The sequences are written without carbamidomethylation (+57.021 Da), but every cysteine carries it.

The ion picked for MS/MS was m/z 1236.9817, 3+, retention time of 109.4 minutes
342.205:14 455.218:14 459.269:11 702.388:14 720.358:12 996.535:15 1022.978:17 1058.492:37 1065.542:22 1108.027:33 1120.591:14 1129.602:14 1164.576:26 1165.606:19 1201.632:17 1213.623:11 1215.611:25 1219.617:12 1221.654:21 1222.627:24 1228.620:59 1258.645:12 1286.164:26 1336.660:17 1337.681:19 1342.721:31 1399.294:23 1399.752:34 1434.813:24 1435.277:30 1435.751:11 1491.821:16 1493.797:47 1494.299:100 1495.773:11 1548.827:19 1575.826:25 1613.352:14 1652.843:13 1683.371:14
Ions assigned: 1129.602 y19++; 1221.654 y21++; 1286.164 y22++; 1342.721 y23++; 1548.827 y27++; 1613.352 y28++; 1120.591 b11-H2O+
ID: EGSPLEDLALLEALSEVVQNTENLKDEVYHILK
Probability correct: 60%
Neutral mass: 3707.923 Da

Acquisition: Sample origin: Homo sapiens. Conditions of this sample: material: anti-Flag immunoprecipitate from whole-cell lysate; extract: Flag affinity pull-down, SDS-PAGE gel bands. Enzyme: trypsin. MS instrument: Q Exactive HF | fragmentation: HCD.